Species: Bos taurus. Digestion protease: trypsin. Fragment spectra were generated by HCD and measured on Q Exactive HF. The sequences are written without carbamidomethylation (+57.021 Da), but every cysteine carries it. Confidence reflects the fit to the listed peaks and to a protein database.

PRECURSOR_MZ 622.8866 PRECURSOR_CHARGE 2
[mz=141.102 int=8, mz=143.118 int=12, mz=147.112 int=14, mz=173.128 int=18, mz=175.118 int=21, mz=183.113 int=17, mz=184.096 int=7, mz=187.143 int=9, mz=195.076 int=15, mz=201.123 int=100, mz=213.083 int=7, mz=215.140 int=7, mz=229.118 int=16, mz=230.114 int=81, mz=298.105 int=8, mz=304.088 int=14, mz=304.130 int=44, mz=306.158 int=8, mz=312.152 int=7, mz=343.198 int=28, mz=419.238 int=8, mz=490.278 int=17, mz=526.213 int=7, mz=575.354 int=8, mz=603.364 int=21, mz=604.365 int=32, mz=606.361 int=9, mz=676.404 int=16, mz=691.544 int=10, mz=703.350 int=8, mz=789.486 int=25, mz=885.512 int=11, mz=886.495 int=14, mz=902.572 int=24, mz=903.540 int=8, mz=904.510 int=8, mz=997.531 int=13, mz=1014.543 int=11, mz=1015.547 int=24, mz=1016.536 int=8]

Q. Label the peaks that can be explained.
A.
  201.12 y2-NH3
  230.11 b2
  343.20 b3
  789.49 y7
  902.57 y8
  676.40 y6
  147.11 y1
  187.14 int LT-CO
  575.35 y5
  215.14 int LT
  213.08 b2-NH3

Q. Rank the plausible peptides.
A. TQLLLTMLLAK
Chance of being right: 99%

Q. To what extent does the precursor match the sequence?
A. The computed m/z is 622.8860; the error is therefore +1.0 ppm.

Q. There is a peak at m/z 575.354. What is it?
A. m/z 575.354 represents y5, namely the last 5 residues (MLLAK), charge 1+.

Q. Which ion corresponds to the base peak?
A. The peak at m/z 201.123 is the ion y2-NH3, which here means the last 2 residues (AK), charge 1+ after loss of ammonia.

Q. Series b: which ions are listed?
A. b2 and b3.